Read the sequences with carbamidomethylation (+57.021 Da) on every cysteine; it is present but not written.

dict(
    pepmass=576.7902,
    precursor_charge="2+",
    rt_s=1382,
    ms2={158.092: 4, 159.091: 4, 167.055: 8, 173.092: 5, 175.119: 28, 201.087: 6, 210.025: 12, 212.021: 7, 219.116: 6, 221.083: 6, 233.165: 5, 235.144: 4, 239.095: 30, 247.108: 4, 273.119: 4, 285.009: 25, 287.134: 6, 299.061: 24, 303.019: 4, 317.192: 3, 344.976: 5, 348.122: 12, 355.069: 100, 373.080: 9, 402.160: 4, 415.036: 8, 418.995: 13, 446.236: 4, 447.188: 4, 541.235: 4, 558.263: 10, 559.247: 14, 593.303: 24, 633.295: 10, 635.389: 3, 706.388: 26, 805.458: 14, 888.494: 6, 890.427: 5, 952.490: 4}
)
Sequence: AEM(+15.99)VIFEAAR - 0.99
Mods: oxidation on M3
Molecular formula: C50H81N13O16S
Mass error: +1.2 ppm
Intensity explained: 30%
Neutral mass: 1151.566 Da
Order not shown by the fragments: A1-E2
Explained peaks:
158.092,y1-NH3
173.092,a2
175.119,y1
201.087,b2
317.192,y3
348.122,b3
446.236,y4
447.188,b4
593.303,y5
706.388,y6
805.458,y7
888.494,y8-CH4SO
952.490,y8

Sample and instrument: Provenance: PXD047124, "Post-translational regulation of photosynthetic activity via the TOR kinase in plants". Sample species: Nicotiana benthamiana. Experimental condition: material: leaf; treatment: biotin labelling; time: 2 h; extract: streptavidin enrichment of biotinylated proteins. The digesting enzyme was trypsin. Run on Q Exactive, fragmented with HCD.